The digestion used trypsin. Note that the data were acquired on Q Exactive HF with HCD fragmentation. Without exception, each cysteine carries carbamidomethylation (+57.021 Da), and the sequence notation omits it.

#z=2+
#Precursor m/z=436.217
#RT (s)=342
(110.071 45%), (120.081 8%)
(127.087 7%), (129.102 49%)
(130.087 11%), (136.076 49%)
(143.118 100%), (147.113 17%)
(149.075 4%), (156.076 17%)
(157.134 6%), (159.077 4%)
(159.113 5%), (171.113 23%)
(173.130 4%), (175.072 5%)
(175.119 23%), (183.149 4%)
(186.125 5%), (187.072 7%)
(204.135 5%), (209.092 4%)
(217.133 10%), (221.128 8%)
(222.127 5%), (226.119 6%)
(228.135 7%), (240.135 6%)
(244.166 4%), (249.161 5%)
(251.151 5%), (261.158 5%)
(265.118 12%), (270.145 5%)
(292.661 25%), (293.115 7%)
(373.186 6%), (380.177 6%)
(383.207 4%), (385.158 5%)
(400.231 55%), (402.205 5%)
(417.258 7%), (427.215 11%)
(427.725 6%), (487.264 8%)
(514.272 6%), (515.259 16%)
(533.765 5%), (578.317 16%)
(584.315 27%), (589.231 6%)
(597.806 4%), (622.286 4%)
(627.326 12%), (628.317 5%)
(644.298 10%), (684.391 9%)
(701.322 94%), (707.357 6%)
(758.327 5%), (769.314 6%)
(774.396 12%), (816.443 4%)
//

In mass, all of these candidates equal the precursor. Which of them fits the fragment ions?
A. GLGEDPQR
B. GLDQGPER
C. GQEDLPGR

Answer: A, GLGEDPQR. Per candidate, the matched b and y ions number 7 for A, 3 for B and 1 for C.

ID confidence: very high
Interpreted peaks: 175.12 (y1), 400.23 (y3), 515.26 (y4), 644.30 (y5), 701.32 (y6), 171.11 (b2), 228.14 (b3), 383.21 (y3-NH3), 143.12 (a2), 427.22 (parent-H2O++)